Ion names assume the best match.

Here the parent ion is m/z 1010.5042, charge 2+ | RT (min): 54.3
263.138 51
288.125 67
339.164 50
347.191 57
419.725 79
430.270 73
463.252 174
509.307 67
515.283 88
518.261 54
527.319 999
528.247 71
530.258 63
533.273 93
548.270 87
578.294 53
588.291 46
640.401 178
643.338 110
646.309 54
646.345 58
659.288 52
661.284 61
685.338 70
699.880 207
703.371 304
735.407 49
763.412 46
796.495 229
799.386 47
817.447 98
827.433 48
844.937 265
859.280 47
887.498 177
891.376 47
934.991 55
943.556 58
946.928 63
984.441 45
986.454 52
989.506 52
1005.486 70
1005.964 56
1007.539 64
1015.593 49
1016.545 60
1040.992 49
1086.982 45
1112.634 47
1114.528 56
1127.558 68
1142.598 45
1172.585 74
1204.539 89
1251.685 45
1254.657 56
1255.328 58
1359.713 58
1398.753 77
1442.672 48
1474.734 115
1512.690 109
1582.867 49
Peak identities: 533.273 -> y5, 646.345 -> y6 +L, 703.371 -> y7 +G, 887.498 -> y9 +AL, 1016.545 -> y10 +E, 1359.713 -> y13 +ETL, 1474.734 -> y14 +D, 844.937 -> y16^2+ +TL, 661.284 -> b6, 891.376 -> b8 +ET, 1204.539 -> b11 +LEA, 528.247 -> b5-H2O, 986.454 -> b9-H2O
Candidate: AEMTLDETLEALGLNANSK
Estimated probability: 90%
Elemental formula: C84H142N22O33S
Cleavages seen: 10 of 18
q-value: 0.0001
Measured neutral mass: 2018.994 Da

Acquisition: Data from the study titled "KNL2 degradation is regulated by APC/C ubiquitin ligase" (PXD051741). The sample was obtained from Arabidopsis thaliana. Proteins were cut into peptides with trypsin. Data acquired on maXis.